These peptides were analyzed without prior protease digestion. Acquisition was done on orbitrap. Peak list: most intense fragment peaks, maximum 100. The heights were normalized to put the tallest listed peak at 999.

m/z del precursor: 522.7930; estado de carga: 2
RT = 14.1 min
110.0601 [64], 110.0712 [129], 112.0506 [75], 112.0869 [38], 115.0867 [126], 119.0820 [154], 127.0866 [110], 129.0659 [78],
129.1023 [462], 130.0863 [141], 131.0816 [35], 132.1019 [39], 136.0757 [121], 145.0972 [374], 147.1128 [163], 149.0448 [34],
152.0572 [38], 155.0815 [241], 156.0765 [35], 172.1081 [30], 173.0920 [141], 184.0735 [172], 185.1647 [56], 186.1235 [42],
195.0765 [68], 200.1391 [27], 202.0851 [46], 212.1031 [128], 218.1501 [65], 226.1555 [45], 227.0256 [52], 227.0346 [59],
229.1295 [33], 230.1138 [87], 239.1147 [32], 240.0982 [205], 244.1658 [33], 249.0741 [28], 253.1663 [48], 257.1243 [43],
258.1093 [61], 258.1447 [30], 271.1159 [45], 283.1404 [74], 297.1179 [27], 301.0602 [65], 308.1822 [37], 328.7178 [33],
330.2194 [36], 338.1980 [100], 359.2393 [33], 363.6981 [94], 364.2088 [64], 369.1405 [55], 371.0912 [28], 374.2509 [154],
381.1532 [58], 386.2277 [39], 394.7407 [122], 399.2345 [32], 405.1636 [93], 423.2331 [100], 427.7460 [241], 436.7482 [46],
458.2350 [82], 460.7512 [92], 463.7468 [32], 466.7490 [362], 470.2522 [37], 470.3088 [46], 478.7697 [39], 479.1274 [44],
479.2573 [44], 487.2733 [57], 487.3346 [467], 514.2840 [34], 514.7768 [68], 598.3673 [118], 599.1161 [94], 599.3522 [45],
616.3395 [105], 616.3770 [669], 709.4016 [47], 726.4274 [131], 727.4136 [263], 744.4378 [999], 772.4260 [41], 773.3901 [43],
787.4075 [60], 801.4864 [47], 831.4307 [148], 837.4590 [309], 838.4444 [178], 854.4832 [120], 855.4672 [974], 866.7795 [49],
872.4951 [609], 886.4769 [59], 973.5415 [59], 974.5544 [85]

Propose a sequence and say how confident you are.
ATQQELRAK
Probability: 99%

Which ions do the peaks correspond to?
Imm-R-17 = 112.0869, y1-18 = 129.1023, y1-17 = 130.0863, a2 = 145.0972, y1 = 147.1128, b2-18 = 155.0815, b2 = 173.0920, y2-18 = 200.1391, internal TQ-18 = 212.1031, y2 = 218.1501, internal QQ-28 = 229.1295, internal TQ = 230.1138, internal QE-18 = 240.0982, internal QQ = 257.1243, internal QE = 258.1093, b3-18 = 283.1404, y6-17^2 = 364.2088, y3 = 374.2509, internal ELR = 399.2345, y7-18^2 = 427.7460, y7^2 = 436.7482, y4-17 = 470.3088, y8^2 = 487.2733, y4 = 487.3346, precursor-17^2 = 514.2840, y5-18 = 598.3673, y5-17 = 599.3522, y5 = 616.3770, y6-18 = 726.4274, y6-17 = 727.4136, y6 = 744.4378, y7-18 = 854.4832, y7-17 = 855.4672, y7 = 872.4951, y8 = 973.5415

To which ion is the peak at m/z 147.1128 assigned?
The ion at m/z 147.1128 is y1, corresponding to the last residue (K), charge 1+.

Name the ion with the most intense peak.
m/z 744.4378 is due to y6, that is, the last 6 residues (QELRAK), charge 1+.

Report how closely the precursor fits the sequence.
With a calculated m/z of 522.7935, the error comes to -0.9 ppm.

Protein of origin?
Myosin-11 (MYH11, P35749), residues 1163 to 1171.